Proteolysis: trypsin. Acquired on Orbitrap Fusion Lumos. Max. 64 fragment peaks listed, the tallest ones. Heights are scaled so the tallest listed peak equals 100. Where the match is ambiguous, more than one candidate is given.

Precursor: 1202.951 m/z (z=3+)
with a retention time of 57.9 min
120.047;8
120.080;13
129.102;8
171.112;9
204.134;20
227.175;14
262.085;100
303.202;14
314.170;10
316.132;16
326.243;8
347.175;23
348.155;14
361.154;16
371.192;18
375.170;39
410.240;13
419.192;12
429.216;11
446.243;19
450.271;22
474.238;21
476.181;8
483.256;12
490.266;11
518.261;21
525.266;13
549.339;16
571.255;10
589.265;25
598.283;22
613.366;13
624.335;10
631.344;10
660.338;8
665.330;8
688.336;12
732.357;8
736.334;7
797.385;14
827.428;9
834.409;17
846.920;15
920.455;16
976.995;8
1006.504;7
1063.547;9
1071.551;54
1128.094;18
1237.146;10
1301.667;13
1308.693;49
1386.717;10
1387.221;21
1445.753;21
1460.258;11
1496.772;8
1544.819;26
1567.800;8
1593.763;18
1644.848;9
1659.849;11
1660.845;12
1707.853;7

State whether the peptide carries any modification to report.
Yes. Modification list: oxidation on M3.

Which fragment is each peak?
204.134 y2 +GK; 303.202 y3 +V; 450.271 y4 +F; 549.339 y5 +V; 827.428 y7 +YD; 1308.693 y11; 1445.753 y12 +H; 1544.819 y13 +V; 1659.849 y14 +D; 1071.551 y19^2; 1128.094 y20^2 +L; 1237.146 y22^2 +AF; 1301.667 y23^2 +E; 1386.717 y25^2 +GI; 1460.258 y26^2 +F; 262.085 b3 +GGM[Oxidation]; 375.170 b4 +I; 474.238 b5 +V; 589.265 b6 +D; 688.336 b7 +V; 129.102 y1-H2O; 410.240 b5-CH4SO; 525.266 b6-CH4SO; 571.255 b6-H2O; 624.335 b7-CH4SO; 347.175 a4; 446.243 a5; 660.338 a7; 171.112 int GI; 314.170 int VDV; 348.155 int EAF; 371.192 int GIEA; 419.192 int DVFG; 483.256 int PGSQI; 598.283 int PGSQID; 120.080 F immonium; 1387.221 y25^2 13C; 1660.845 y14 13C

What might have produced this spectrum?
GGM[Oxidation]IVDVFGIEAFLPGSQIDVHPIRDYDVFVGK - 99%

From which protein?
Small ribosomal subunit protein bS1 (hbp, Q8VUE2), residues 139 to 171 (not unique: other genes encoding it, 2).

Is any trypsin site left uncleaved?
Uncut after R25; total 1.